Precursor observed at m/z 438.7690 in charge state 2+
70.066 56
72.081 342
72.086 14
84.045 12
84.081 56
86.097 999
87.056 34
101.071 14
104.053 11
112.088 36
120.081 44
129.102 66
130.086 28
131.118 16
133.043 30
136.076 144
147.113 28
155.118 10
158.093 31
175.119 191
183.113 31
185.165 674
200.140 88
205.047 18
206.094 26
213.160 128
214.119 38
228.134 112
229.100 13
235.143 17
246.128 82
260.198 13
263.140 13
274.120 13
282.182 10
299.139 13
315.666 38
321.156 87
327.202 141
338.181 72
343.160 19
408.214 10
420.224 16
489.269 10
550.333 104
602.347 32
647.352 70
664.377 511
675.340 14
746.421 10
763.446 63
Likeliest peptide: LVNLVYR
How sure: firm, 99%
Other contenders: none close
Calculated mass: 875.5229 Da; Error: +0.6 ppm; Protein: acid phosphatase (DPMN_063219, A0A9D4CAV0); Protein positions: 27-33; Precursor neutral mass: 875.523 Da
Marked peaks: y1 = 175.119; y2 = 338.181; y4 = 550.333; y5 = 664.377; y6 = 763.446; b2 = 213.160; b3 = 327.202; y1-NH3 = 158.093; y2-NH3 = 321.156; y3-NH3 = 420.224; y5-NH3 = 647.352; y6-NH3 = 746.421; a2 = 185.165; internal NL-CO = 200.140; internal VN = 214.119; internal NL = 228.134; internal VY-CO = 235.143; internal VY = 263.140; Imm-V = 72.081; Imm-L/I = 86.097; Imm-N = 87.056; Imm-R-NH3 = 112.088; Imm-Y = 136.076

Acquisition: The sample analysed here came from Dreissena polymorpha. Digest: trypsin. Measurements were performed with Q Exactive HF as the instrument.